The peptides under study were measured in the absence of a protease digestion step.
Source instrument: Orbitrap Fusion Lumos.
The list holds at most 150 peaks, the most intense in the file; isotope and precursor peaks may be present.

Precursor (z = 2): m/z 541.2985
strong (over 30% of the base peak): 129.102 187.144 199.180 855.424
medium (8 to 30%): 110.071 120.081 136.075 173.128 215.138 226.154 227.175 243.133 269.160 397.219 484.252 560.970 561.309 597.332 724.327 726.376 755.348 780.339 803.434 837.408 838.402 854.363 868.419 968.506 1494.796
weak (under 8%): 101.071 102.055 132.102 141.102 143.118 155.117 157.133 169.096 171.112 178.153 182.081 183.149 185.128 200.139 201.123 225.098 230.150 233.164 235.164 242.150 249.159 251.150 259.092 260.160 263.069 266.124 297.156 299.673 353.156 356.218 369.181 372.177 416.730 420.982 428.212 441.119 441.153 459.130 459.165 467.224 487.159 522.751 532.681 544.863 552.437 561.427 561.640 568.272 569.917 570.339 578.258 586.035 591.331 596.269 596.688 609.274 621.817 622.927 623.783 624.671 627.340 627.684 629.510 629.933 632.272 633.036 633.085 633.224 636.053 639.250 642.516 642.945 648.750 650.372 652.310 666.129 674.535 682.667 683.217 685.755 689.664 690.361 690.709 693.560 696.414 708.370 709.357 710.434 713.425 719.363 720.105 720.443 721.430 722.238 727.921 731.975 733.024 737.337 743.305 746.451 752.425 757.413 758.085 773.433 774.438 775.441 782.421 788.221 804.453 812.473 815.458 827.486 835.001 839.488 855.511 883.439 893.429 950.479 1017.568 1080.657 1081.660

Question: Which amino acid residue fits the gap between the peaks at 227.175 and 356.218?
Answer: The step is 129.043; glutamate (E) has residue mass 129.043 and matches it.

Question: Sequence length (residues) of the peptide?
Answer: Its length is 9 residues.

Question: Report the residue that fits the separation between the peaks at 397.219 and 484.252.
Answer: The gap is 87.033, which matches serine (S), residue mass 87.032.

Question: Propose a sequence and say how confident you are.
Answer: LLEELSHQL, probability 99%

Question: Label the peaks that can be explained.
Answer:
132.10  y1
260.16  y2
397.22  y3
484.25  y4
597.33  y5
726.38  y6
855.42  y7
428.21  y7(2+)
968.51  y8
227.18  b2
356.22  b3
950.48  b8
242.15  y2-18
243.13  y2-17
467.22  y4-17
708.37  y6-18
709.36  y6-17
837.41  y7-18
199.18  a2
353.16  SHQ internal
372.18  LEE internal
101.07  immonium Q
102.06  immonium E
110.07  immonium H

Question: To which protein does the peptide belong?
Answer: Inhibitor of nuclear factor kappa-B kinase subunit epsilon (IKBKE, Q14164, Homo sapiens), residues 645 to 653.

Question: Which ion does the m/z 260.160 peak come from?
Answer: The identity of the m/z 260.160 peak is y2: the last 2 residues (QL), charge 1+.

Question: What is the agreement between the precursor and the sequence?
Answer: Calc. m/z 541.2980, error +0.9 ppm.

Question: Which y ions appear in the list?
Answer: y1, y2, y3, y4, y5, y6, y7 and y8.